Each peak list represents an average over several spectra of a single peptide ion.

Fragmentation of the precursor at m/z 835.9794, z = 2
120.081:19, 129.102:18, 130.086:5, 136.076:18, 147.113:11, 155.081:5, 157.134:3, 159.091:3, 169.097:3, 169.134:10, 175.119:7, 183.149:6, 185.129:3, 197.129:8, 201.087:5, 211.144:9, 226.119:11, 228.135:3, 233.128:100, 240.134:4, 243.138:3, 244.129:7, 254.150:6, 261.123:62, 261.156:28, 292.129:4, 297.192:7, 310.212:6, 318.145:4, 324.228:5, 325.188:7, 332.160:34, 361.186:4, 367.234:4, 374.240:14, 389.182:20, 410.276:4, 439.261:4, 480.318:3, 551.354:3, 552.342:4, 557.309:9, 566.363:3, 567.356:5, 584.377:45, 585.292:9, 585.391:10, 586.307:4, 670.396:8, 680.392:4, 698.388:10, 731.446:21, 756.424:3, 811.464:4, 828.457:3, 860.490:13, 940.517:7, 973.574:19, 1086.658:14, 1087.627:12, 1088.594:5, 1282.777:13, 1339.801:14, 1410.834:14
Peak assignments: 120.081 is immonium F, 129.102 is y1-H2O, 130.086 is y1-NH3, 136.076 is immonium Y, 147.113 is y1, 155.081 is int(GP), 169.134 is int(PV-CO), 183.149 is int(PL-CO), 197.129 is int(PV), 211.144 is int(PL), 226.119 is int(AGP), 228.135 is int(LN), 233.128 is a2, 243.138 is int(LE), 244.129 is y2-NH3, 254.150 is int(GPV), 261.123 is b2, 261.156 is y2, 292.129 is int(YAG), 310.212 is int(PVL), 324.228 is int(PLL), 325.188 is int(AGPV), 332.160 is b3, 361.186 is a4, 367.234 is int(GPVL), 374.240 is y3, 389.182 is b4, 552.342 is int(PVLLE), 567.356 is y5-NH3, 584.377 is y5, 585.391 is y5 isotope, 670.396 is a7, 698.388 is b7, 731.446 is y6, 811.464 is b8, 860.490 is y7, 940.517 is b9, 973.574 is y8, 1086.658 is y9, 1282.777 is y11, 1339.801 is y12
First choice: PYAGPVLLEFPLLNK
Assignment confidence: 99%
Chemical formula: C82H127N17O20; Calculated monoisotopic mass: 1669.9443 Da; Bonds covered: 11 of 14; Protein: NAD-dependent malic enzyme (maeA, P26616)

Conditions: Sample organism: Escherichia coli. Fragmentation used: HCD.